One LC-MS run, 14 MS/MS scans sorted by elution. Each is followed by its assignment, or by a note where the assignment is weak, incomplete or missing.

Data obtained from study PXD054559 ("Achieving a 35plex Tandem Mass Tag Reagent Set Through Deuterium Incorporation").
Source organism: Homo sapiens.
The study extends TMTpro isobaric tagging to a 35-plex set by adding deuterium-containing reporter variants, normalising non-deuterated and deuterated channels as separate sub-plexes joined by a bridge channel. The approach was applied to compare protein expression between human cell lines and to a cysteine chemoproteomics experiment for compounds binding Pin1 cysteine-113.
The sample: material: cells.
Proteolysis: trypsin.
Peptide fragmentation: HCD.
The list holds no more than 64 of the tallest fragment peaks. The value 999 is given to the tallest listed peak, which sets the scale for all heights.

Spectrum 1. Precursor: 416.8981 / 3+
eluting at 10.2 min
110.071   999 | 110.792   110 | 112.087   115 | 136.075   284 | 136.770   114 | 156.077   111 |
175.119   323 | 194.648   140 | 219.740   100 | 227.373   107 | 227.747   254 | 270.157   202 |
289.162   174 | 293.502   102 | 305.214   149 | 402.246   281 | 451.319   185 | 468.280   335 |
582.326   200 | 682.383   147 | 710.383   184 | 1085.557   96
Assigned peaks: {"y1 +R": 175.12, "y2 +N": 289.16, "y3 +I": 402.25, "y4^2 +H": 270.16, "b1 +[TMTpro]-Y": 468.28, "b2 +N": 582.33, "b3 +Q": 710.38, "a3": 682.38, "immonium H": 110.07, "immonium R-NH3": 112.09, "immonium Y": 136.08, "cleaved tag": 305.21}
Best hit: [TMTpro]-YNQHINR (strong)
Modified residues: a TMTpro tag on the N-terminus; Error: +2.3 ppm; Protein: Solute carrier family 25 member 32 (SLC25A32, Q9H2D1); Residues the ladder does not order: none

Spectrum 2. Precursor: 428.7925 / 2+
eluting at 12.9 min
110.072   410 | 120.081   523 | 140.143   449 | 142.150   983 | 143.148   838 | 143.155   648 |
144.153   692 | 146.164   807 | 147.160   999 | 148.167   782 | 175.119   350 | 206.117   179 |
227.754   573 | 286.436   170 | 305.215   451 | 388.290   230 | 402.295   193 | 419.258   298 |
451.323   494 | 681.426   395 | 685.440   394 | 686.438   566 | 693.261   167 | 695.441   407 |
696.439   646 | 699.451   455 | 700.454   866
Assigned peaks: -
Best hit: unidentified

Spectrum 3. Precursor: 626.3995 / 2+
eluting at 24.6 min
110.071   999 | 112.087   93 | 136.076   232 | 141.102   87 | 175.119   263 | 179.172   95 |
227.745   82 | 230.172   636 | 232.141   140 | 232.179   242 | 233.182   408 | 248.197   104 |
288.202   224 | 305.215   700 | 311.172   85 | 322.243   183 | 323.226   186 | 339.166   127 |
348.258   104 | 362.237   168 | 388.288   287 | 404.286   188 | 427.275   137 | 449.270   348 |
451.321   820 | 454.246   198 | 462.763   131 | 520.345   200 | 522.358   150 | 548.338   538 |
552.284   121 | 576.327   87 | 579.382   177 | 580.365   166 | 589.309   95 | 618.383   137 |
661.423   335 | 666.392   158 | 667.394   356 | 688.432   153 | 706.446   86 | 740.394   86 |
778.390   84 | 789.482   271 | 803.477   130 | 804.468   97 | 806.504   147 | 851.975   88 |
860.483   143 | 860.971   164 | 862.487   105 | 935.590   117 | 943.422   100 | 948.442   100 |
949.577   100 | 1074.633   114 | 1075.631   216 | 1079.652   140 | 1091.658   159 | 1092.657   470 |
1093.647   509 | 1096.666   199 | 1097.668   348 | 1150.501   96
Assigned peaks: -
Best hit: unknown

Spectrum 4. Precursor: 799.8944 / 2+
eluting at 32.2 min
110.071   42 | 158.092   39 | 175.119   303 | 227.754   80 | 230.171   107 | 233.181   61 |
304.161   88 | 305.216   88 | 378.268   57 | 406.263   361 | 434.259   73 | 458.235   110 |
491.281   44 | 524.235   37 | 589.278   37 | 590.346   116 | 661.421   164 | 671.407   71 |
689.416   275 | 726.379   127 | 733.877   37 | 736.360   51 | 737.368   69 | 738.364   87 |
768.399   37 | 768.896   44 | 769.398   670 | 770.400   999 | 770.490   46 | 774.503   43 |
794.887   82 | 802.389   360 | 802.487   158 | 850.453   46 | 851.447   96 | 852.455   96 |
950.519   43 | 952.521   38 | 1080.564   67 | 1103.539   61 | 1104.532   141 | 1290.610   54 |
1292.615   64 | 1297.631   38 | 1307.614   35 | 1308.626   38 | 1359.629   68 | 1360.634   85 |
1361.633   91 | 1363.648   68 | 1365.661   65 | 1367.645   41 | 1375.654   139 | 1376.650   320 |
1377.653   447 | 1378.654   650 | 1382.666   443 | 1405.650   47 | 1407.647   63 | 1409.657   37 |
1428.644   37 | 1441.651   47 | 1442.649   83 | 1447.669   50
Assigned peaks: -
Best hit: not identified

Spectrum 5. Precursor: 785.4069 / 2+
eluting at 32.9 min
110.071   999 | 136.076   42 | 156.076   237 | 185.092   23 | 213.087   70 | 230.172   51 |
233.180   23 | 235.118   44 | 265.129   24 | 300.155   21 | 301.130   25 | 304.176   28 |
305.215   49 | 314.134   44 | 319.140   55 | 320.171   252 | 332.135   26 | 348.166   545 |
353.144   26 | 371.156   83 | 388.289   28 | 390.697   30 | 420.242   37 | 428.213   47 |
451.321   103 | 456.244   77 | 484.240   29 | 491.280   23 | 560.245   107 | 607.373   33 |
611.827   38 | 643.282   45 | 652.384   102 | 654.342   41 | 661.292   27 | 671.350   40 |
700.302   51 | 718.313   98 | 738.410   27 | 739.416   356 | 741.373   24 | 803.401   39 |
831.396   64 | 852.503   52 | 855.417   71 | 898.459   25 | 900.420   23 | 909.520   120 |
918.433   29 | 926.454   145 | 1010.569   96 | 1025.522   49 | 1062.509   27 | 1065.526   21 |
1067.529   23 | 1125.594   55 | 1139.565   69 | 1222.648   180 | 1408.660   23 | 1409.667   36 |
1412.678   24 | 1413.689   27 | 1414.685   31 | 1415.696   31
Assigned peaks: -
Best hit: unknown

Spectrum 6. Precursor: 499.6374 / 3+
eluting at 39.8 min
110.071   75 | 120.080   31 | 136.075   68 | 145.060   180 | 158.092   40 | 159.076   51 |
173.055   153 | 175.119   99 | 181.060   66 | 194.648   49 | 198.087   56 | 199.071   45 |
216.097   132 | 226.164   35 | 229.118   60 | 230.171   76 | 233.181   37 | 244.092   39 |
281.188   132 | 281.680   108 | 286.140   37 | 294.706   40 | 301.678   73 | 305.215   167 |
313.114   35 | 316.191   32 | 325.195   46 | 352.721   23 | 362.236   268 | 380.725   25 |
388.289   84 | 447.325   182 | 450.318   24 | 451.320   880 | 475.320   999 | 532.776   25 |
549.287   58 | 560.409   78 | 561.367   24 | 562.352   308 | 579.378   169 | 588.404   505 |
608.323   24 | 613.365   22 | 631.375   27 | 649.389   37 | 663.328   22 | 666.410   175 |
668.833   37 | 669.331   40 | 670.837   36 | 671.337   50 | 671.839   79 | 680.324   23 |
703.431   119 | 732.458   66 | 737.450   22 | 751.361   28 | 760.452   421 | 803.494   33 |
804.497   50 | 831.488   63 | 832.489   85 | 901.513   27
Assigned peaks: {"y1 +K[TMTpro]": 451.32, "y1^2": 226.16, "y2 +Q": 579.38, "y3 +S": 666.41, "b3 +[TMTpro]-LRE": 703.43, "b4 +Q": 831.49, "y2-H2O": 561.37, "y2-NH3": 562.35, "y2-NH3^2": 281.68, "y3-NH3": 649.39, "y3-NH3^2": 325.20, "b5-NH3": 901.51, "cleaved tag": 305.22}
Best hit: [TMTpro]-LREQSQK[TMTpro] (very weak)

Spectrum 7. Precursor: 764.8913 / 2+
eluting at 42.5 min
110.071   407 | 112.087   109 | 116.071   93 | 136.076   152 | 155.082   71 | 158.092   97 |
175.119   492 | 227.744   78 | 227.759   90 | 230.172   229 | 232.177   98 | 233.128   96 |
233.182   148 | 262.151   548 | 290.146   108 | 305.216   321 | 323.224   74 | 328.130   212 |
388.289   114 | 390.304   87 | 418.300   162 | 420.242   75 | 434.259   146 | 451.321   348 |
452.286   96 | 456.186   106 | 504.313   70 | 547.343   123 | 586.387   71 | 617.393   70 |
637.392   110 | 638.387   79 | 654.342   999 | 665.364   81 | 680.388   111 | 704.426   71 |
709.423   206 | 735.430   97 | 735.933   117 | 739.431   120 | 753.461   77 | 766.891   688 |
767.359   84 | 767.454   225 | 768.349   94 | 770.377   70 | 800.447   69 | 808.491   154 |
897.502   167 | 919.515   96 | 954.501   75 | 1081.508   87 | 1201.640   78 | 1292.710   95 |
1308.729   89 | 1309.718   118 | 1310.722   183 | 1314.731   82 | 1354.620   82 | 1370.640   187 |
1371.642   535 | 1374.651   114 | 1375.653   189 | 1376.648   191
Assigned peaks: -
Best hit: unassigned

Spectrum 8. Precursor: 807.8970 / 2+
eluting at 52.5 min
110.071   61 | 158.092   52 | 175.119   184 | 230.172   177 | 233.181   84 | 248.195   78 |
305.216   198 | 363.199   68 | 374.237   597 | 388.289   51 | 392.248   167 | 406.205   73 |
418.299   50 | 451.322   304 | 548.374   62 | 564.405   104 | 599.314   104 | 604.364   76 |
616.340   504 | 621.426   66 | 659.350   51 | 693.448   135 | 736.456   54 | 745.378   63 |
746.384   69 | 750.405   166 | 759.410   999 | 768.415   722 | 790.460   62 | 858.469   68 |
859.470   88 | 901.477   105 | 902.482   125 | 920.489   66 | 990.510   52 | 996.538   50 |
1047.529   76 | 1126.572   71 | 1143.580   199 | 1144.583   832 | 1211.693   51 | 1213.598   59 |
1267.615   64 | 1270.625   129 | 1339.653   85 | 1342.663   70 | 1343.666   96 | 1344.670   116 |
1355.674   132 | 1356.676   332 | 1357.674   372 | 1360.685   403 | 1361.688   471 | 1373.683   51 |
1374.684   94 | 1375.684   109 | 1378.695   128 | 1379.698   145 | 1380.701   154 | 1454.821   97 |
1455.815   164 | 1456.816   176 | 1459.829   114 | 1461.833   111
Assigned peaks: -
Best hit: not identified

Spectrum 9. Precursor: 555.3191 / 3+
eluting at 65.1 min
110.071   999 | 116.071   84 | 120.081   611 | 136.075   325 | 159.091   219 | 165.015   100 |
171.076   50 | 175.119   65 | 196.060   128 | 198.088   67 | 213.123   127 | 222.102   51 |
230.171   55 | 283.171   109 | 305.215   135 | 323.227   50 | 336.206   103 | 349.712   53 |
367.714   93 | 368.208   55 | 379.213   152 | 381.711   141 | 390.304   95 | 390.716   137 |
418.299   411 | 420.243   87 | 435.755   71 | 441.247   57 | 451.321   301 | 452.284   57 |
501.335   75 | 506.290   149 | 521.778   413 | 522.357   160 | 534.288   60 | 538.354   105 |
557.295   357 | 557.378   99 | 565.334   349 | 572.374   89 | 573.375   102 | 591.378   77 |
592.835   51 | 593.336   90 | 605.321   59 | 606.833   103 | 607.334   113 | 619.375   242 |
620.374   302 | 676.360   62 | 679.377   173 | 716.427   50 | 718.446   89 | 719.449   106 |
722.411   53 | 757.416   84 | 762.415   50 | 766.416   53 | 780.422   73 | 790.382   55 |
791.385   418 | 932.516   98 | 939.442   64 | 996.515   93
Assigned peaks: -
Best hit: not identified

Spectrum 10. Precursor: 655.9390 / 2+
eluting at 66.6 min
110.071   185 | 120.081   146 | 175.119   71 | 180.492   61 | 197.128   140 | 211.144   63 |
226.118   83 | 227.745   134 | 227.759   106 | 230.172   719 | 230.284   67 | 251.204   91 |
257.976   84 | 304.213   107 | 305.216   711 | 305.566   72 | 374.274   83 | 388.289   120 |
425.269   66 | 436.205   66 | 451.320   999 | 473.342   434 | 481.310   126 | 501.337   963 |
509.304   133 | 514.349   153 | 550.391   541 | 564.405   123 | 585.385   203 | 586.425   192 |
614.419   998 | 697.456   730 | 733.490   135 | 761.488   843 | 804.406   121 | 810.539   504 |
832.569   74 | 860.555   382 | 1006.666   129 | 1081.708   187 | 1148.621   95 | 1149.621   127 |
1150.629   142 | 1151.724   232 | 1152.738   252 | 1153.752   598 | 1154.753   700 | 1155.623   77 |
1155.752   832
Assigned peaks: -
Best hit: none found

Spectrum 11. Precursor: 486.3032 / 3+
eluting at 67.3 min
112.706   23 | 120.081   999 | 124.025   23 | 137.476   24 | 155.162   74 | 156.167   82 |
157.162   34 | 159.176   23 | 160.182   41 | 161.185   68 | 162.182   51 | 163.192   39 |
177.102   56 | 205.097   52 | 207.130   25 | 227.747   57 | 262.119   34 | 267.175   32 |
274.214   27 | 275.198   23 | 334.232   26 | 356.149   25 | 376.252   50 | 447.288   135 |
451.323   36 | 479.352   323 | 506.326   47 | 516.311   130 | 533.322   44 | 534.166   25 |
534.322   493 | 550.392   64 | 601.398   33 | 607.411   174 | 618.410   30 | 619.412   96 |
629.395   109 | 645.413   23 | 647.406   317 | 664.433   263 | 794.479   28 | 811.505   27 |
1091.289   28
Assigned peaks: -
Best hit: unassigned

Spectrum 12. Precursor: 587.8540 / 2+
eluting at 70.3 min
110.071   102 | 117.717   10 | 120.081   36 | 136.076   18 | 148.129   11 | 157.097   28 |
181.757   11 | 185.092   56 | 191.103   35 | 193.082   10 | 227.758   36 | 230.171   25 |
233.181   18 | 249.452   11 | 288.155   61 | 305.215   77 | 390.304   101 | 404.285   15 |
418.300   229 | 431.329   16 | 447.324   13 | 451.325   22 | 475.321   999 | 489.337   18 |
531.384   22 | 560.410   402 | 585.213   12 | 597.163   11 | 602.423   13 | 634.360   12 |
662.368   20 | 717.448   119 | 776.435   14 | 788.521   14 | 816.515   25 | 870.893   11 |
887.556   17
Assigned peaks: -
Best hit: unknown

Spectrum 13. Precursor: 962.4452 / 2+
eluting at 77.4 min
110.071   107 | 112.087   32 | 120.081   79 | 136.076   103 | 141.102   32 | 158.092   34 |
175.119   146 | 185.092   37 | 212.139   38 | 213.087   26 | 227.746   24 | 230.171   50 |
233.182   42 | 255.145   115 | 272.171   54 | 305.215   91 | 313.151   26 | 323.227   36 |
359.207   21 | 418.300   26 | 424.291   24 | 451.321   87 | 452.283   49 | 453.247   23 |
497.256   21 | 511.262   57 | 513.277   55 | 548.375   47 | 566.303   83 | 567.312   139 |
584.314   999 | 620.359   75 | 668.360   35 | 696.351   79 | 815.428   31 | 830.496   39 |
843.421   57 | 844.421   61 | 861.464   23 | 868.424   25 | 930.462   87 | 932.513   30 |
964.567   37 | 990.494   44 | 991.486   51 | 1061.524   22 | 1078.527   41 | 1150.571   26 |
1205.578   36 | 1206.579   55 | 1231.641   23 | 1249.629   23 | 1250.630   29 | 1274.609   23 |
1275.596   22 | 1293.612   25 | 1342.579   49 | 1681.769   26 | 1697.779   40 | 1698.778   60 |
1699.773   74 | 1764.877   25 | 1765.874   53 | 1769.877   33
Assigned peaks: -
Best hit: none found

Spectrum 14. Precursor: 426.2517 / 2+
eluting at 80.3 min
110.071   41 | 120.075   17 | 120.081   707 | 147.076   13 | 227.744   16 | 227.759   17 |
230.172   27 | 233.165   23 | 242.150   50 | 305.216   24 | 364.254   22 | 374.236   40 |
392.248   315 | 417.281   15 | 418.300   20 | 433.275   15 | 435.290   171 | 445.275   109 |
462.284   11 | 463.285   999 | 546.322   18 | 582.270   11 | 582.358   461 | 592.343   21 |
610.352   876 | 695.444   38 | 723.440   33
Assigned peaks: -
Best hit: none found